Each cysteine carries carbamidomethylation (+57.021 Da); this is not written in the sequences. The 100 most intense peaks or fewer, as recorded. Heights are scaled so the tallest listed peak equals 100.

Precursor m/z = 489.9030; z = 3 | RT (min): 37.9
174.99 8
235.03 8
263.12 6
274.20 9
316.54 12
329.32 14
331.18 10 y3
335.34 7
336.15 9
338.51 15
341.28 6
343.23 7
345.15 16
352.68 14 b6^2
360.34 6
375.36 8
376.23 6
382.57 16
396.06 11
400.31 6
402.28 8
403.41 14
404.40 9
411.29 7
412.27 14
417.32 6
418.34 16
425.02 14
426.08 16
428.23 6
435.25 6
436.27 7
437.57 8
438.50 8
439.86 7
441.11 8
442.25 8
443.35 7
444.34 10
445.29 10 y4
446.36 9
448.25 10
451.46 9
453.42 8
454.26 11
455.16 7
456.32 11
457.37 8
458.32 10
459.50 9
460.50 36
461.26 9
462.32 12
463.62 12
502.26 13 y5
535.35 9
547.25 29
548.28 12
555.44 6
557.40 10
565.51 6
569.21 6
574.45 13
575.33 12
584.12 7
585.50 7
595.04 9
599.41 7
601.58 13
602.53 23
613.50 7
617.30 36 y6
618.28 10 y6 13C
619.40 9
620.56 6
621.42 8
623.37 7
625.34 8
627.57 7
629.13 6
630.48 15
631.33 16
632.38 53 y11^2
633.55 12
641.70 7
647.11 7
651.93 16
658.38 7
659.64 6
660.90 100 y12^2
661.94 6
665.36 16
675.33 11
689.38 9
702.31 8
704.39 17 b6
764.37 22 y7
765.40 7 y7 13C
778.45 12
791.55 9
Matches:
#1 FGDRVEFS[Formyl]GNPSK (strong, 90%)
Modifications: formylation on S8; Precursor error: +5.6 ppm; Precursor neutral mass: 1466.687 Da

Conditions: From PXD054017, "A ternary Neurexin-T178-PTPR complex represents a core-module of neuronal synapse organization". The study's record names Mus musculus and Rattus norvegicus. The digestion used trypsin. Fragmentation type: CID. The fragment scans are low resolution (about ±0.5 m/z).